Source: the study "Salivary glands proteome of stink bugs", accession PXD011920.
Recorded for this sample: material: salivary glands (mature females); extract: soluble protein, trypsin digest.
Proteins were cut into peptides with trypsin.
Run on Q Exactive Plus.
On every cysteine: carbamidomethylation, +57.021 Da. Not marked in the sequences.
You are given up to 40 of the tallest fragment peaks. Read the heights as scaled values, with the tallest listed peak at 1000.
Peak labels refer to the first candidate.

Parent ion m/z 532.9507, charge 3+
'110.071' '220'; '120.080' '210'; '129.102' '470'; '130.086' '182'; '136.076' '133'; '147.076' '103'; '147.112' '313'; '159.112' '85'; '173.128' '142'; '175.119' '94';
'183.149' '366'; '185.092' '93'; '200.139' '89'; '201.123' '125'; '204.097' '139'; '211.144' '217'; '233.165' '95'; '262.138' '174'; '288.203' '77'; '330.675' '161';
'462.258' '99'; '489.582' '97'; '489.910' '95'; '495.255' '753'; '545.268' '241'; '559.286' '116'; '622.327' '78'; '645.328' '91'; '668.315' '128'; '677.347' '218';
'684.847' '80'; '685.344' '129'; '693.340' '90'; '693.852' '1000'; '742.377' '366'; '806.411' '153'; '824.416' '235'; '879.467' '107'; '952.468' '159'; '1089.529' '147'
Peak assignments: 147.112: y(1) +K | 262.138: y(2) +D | 462.258: y(4) +SL | 677.347: y(6) +SQ | 824.416: y(7) +F | 952.468: y(8) +Q | 1089.529: y(9) +H | 545.268: y(9)²⁺ | 645.328: y(11)²⁺ +SI | 693.852: y(12)²⁺ +P | 742.377: y(13)²⁺ +P | 211.144: b(2) +IP | 129.102: y(1)-H2O | 130.086: y(1)-NH3 | 806.411: y(7)-H2O | 684.847: y(12)-H2O²⁺ | 685.344: y(12)-NH3²⁺ | 495.255: b(9)-H2O²⁺ | 559.286: b(10)-H2O²⁺ | 183.149: a(2) | 173.128: int(SI-CO) | 185.092: int(PS) | 201.123: int(SI) | 110.071: imm H | 120.080: imm F
Proposed peptide: IPPSIHQFSQSLDK
ID confidence: very high
Chemical formula: C72H113N19O22 | Precursor mass error: -0.3 ppm | Intensity explained: 80% | Cleavages seen: 10 of 13 | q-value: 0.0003 | Order taken from the database: S4-I5, S9-Q10, S11-L12